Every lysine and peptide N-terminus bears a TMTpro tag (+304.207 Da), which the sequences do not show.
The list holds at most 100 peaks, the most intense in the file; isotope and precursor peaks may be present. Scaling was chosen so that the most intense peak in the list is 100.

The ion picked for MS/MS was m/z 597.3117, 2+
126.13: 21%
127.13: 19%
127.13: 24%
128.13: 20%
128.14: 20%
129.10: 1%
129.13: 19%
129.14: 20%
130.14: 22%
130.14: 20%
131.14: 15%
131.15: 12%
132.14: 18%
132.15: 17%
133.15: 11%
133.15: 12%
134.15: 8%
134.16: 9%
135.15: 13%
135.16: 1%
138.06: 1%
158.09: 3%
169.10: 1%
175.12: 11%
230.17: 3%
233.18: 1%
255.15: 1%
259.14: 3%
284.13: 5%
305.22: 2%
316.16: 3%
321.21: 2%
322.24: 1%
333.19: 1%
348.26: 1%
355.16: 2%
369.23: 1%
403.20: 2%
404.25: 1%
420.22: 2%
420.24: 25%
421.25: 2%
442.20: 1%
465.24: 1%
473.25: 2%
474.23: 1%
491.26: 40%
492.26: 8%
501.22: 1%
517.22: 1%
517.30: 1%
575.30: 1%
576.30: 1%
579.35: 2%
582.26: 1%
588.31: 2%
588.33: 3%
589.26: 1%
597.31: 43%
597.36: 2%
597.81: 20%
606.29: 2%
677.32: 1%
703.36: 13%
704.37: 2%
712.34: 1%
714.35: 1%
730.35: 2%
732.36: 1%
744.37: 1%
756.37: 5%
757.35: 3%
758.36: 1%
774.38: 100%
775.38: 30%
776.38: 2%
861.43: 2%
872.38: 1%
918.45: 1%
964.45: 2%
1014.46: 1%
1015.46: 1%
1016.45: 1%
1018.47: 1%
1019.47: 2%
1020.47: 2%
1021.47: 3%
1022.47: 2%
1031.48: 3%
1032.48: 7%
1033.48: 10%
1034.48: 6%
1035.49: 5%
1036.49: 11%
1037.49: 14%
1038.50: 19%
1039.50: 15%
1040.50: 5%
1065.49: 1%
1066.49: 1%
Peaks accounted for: 175.12: y1 +R | 333.19: y3 +GT | 420.22: y4 +S | 491.26: y5 +A | 606.29: y6 +D | 677.32: y7 +A | 774.38: y8 +P | 420.24: b1 +D | 517.30: b2 +P | 588.33: b3 +A | 703.36: b4 +D | 861.43: b6 +AS | 918.45: b7 +G | 158.09: y1-NH3 | 259.14: y2-NH3 | 316.16: y3-NH3 | 403.20: y4-NH3 | 473.25: y5-H2O | 474.23: y5-NH3 | 589.26: y6-NH3 | 756.37: y8-H2O | 757.35: y8-NH3 | 588.31: p-H2O(2+) | 597.31: p(2+) | 169.10: int(PA) | 284.13: int(PAD) | 355.16: int(PADA) | 442.20: int(PADAS) | 305.22: cleaved tag | 126.13: tag reporter | 127.13: tag reporter | 127.13: tag reporter | 128.13: tag reporter | 128.14: tag reporter | 129.13: tag reporter | 129.14: tag reporter | 130.14: tag reporter | 130.14: tag reporter | 131.14: tag reporter | 131.15: tag reporter | 132.14: tag reporter | 132.15: tag reporter | 133.15: tag reporter | 133.15: tag reporter | 134.15: tag reporter | 134.16: tag reporter | 135.15: tag reporter | 135.16: tag reporter | 421.25: b1 M+1 | 492.26: y5 M+1 | 597.81: p(2+) M+1 | 704.37: b4 M+1 | 758.36: y8-NH3 M+1 | 775.38: y8 M+1 | 776.38: y8 M+2
Possible peptides:
1) DPADASGTR (near certain)
Formula: C42[13C]7H81N13[15N]2O19 | Monoisotopic mass: 1192.6009 Da | Mass error: +6.7 ppm | Matched intensity: 82% | Species: Mus musculus | Precursor neutral mass: 1192.609 Da

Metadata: The analysed material came from Mus musculus. Hippocampal tissue fractions run on short gels, in-gel trypsin digestion, TMT18-plex labelling, pooled, basic pH RP fractionation, nano C18 90 min gradient LC-MS/MS on Orbitrap Exploris 480, data-dependent HCD. Digestion was done with trypsin. Fragmentation: HCD; instrument: Orbitrap Exploris 480.